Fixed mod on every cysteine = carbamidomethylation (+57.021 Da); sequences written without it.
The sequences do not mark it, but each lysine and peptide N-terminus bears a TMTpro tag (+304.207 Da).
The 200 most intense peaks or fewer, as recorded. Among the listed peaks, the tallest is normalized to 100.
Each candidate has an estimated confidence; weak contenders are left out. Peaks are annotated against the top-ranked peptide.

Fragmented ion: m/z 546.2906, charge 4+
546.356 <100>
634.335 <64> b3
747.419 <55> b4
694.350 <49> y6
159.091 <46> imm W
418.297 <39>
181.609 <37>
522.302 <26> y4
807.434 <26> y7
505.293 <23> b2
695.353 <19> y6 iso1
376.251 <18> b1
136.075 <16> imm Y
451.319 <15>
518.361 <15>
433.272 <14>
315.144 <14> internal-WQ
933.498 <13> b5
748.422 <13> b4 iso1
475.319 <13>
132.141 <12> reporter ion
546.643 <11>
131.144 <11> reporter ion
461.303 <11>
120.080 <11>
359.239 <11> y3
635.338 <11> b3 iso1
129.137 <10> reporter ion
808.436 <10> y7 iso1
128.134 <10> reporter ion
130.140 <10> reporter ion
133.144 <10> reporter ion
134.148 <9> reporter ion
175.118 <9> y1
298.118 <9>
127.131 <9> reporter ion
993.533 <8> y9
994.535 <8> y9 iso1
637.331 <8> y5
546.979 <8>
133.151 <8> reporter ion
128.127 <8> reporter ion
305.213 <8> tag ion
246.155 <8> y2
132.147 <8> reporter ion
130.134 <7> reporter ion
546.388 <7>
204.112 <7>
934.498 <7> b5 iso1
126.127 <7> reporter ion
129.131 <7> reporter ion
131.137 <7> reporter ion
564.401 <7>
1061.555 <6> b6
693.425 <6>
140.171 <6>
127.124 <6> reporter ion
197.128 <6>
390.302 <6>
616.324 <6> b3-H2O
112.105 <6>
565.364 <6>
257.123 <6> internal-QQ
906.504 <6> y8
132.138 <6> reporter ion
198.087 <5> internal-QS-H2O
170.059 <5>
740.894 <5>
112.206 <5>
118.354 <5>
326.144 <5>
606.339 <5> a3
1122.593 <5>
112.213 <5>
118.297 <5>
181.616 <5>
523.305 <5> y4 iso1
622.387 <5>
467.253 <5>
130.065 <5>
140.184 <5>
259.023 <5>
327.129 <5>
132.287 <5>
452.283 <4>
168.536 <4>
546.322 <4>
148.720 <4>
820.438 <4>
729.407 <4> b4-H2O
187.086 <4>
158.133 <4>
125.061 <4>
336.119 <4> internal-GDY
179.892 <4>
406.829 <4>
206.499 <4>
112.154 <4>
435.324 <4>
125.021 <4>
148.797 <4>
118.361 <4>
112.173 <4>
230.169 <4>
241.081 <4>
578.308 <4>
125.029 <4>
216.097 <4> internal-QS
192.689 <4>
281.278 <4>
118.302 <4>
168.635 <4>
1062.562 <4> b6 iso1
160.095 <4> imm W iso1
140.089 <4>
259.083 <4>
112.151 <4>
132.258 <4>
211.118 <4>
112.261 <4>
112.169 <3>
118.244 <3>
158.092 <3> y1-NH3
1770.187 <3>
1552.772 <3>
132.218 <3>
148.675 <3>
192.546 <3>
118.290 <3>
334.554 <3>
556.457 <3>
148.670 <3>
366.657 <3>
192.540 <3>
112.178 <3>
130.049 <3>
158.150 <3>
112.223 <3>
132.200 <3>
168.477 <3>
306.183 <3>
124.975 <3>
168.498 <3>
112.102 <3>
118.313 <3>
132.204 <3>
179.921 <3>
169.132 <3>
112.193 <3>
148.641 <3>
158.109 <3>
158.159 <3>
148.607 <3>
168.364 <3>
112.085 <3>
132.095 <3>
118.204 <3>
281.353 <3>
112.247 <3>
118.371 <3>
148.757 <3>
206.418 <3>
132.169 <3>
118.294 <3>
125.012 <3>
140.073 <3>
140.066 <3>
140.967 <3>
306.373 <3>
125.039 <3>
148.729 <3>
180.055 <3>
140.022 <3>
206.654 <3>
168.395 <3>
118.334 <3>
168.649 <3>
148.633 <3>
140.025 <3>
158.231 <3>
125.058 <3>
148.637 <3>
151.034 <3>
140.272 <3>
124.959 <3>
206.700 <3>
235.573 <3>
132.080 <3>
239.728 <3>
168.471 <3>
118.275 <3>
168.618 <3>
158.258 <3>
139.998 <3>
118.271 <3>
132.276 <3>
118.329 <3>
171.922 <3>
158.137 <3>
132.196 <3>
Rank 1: AEEIWQQSVIGDYLAR [99%]
Modified residues: only the fixed ones | Molecular formula: C92[13C]7H153N23[15N]2O30 | Error: -2.6 ppm | Backbone bonds with an ion: 15 of 15 | Protein match: Nucleolar transcription factor 1 (UBTF, P17480) | Precursor neutral mass: 2181.133 Da | Order not shown by the fragments: none

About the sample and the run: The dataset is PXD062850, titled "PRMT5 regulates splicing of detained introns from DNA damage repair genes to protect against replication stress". Species: Homo sapiens. Urea lysis, reduction and alkylation, chloroform-methanol precipitation, LysC/trypsin digestion, TMT labelling, basic pH reversed-phase fractionation (96 concatenated to 24, 12 analysed), LC-MS/MS on Orbitrap Eclipse. Experimental condition: material: Merkel cell carcinoma cells. The proteins were cleaved with trypsin. The instrument was Orbitrap Eclipse, and the fragmentation method was HCD.